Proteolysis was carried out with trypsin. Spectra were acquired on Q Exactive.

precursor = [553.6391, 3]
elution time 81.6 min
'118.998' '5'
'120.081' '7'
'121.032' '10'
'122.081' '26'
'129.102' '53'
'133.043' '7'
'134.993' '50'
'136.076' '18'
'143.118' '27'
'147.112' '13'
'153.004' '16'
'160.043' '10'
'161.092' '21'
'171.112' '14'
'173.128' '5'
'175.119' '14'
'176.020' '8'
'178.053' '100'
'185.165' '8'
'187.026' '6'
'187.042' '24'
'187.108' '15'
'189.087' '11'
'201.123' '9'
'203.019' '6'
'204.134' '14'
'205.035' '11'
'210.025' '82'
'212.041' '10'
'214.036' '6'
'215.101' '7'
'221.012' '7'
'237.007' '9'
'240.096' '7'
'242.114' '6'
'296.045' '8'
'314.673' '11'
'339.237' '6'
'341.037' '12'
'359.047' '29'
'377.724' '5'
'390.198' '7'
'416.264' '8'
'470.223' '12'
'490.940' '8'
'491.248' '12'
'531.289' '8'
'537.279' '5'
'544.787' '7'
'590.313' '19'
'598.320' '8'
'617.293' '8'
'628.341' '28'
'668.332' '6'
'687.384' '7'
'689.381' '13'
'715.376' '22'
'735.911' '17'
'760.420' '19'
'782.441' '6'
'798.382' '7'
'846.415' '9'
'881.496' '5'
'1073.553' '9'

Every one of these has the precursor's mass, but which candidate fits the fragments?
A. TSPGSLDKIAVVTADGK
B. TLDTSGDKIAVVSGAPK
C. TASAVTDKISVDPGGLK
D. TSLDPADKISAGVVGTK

A fits best. Matched b and y fragment ions: 10 for A, 1 for B, 1 for C and 4 for D.

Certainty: near certain, 99%
Explained peaks:
m/z 129.102: y1-H2O
m/z 161.092: a2
m/z 760.420: y8
m/z 590.313: y6
m/z 735.911: y15²⁺
m/z 187.108: y2-NH3
m/z 204.134: y2
m/z 147.112: y1
m/z 689.381: y7
m/z 491.248: y5
m/z 189.087: b2
m/z 490.940: y15³⁺
m/z 390.198: y4
m/z 687.384: y14²⁺